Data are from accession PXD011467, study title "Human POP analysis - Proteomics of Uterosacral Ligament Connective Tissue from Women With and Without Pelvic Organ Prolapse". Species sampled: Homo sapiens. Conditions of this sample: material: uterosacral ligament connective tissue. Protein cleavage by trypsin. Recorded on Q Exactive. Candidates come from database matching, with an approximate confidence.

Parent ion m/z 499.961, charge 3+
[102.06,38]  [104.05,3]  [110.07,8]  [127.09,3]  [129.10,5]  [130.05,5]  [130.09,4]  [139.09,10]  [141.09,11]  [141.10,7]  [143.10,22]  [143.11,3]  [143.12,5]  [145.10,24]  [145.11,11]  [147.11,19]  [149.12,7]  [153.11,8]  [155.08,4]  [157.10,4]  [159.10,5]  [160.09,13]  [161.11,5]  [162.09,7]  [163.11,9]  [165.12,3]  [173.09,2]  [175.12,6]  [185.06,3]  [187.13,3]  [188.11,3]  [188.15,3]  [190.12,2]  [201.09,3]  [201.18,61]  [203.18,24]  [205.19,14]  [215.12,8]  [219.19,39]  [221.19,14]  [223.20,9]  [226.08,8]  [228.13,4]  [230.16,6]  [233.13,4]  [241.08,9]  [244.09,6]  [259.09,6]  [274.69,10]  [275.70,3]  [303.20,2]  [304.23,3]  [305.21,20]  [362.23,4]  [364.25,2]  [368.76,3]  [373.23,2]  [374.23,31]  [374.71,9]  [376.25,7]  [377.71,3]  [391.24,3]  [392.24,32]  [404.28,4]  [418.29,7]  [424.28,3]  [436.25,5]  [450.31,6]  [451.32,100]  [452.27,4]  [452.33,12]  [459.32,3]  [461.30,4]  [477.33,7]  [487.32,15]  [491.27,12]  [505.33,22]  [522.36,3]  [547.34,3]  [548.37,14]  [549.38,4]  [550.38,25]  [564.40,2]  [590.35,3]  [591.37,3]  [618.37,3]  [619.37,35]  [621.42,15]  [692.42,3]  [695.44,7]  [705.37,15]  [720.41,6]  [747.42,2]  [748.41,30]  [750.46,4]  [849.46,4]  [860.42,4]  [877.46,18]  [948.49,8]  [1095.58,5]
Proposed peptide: [iTRAQ8plex]-SLNEEAVK[iTRAQ8plex] (confident)
Molecular formula: C51[13C]14H112N16[15N]2O21
Calculated mass: 1496.8660 Da
Matched intensity: 38%
Protein: Alpha-2-macroglobulin (A2M, P01023)
Position in protein: 1169-1176
Peak annotations: imm E (102.06) | y2^2+ (275.70) | whole tag (305.21) | a1 (364.25) | b1 (392.24) | y1 (451.32) | a2 (477.33) | b2-18 (487.32) | b2 (505.33) | y2 (550.38) | a3 (591.37) | b3 (619.37) | y3 (621.42) | a4 (720.41) | b4 (748.41) | y4 (750.46) | a5 (849.46) | b5-17 (860.42) | b5 (877.46) | b6 (948.49)